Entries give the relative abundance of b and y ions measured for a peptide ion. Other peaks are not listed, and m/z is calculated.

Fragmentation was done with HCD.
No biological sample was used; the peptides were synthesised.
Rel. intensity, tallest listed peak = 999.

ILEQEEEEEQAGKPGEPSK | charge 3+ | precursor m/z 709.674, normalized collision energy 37
147.113, 100 = y1;
227.175, 310 = b2;
234.145, 100 = y2;
331.198, 559 = y3;
356.218, 50 = b3;
435.738, 10 = y9 2+;
460.240, 20 = y4;
484.277, 20 = b4;
499.767, 20 = y10 2+;
517.262, 40 = y5;
564.288, 30 = y11 2+;
614.314, 999 = y6;
628.810, 50 = y12 2+;
693.331, 50 = y13 2+;
742.409, 70 = y7;
757.852, 40 = y14 2+;
799.431, 290 = y8;
822.373, 40 = y15 2+;
870.468, 250 = y9;
950.924, 30 = y17 2+;
998.527, 90 = y10;
1007.466, 20 = y18 2+;
1127.569, 100 = y11;
1256.612, 70 = y12;
1385.654, 70 = y13;
1514.697, 20 = y14;
1643.740, 30 = y15

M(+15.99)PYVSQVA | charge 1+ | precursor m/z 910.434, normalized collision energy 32
189.123, 30 = y2;
245.095, 779 = b2;
317.182, 40 = y3;
404.214, 50 = y4;
408.159, 999 = b3;
503.282, 30 = y5;
507.227, 759 = b4;
594.259, 160 = b5;
722.318, 200 = b6;
763.398, 50 = y7;
821.386, 150 = b7

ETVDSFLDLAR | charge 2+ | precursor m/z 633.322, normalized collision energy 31
175.119, 100 = y1;
231.098, 160 = b2;
246.156, 110 = y2;
359.240, 310 = y3;
445.193, 20 = b4;
474.267, 340 = y4;
587.351, 500 = y5;
734.420, 470 = y6;
821.452, 669 = y7;
936.479, 999 = y8;
1035.547, 420 = y9;
1136.595, 20 = y10

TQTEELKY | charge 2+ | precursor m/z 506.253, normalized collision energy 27
182.081, 599 = y1;
230.114, 739 = b2;
310.176, 340 = y2;
331.161, 90 = b3;
415.716, 40 = b7 2+;
423.260, 130 = y3;
455.729, 40 = y7 2+;
460.204, 30 = b4;
552.303, 140 = y4;
589.246, 70 = b5;
681.345, 160 = y5;
702.330, 80 = b6;
782.393, 999 = y6;
910.452, 20 = y7